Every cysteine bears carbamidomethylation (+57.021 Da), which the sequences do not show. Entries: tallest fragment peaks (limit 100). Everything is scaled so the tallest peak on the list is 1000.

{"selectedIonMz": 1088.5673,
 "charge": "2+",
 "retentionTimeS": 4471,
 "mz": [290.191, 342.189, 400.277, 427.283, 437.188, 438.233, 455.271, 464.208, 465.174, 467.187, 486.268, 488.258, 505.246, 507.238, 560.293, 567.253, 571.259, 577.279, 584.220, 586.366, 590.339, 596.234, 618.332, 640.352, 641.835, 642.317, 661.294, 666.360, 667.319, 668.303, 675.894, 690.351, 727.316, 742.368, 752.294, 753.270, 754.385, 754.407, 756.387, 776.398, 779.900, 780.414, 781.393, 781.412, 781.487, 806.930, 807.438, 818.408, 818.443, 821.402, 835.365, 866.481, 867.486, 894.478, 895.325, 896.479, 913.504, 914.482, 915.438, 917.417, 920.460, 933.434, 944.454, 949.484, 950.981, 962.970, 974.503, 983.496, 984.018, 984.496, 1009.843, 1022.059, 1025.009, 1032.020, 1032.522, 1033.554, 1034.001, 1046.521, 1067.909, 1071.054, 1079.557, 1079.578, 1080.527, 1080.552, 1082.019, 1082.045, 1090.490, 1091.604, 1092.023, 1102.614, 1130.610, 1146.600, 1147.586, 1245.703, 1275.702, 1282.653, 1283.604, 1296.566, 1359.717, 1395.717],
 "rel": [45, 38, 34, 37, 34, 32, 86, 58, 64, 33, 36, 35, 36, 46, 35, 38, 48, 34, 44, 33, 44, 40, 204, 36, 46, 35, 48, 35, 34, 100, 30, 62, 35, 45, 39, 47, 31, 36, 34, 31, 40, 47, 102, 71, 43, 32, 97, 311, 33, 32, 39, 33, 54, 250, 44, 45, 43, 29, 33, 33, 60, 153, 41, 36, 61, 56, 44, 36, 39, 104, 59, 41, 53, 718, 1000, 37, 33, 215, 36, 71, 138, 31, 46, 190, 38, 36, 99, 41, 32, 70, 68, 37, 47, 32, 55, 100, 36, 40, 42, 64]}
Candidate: IPPFYYLHVLDQNSNVTR (very strong)
Elemental formula: C101H150N26O28; Bonds covered: 11 of 17; Neutral mass: 2175.120 Da; Order taken from the database: P3-F4, H8-V9, N13-V16, T17-R18
Labelled peaks:
* 690.351 = y(6)
* 818.408 = y(7)
* 933.434 = y(8)
* 1046.521 = y(9)
* 1282.653 = y(11)
* 641.835 = y(11)²⁺
* 1395.717 = y(12)
* 779.900 = y(13)²⁺
* 983.496 = y(16)²⁺
* 1032.020 = y(17)²⁺
* 455.271 = b(4)
* 618.332 = b(5)
* 781.393 = b(6)
* 894.478 = b(7)
* 1130.610 = b(9)
* 950.981 = b(16)²⁺
* 915.438 = y(8)-H2O
* 974.503 = y(16)-H2O²⁺
* 290.191 = b(3)-H2O
* 866.481 = a(7)
* 1102.614 = a(9)
* 1079.557 = parent-H2O²⁺
* 505.246 = int. PPFY
* 571.259 = int. PFYY
* 577.279 = int. YYLH
* 668.303 = int. PPFYY
* 821.402 = int. PFYYLH
* 1032.522 = y(17)²⁺ M+1

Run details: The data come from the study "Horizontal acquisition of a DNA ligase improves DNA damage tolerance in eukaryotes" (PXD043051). The sample derives from Adineta vaga. Conditions of this sample: material: whole animal soluble protein extract. The digestion used trypsin. MS instrument: timsTOF Pro.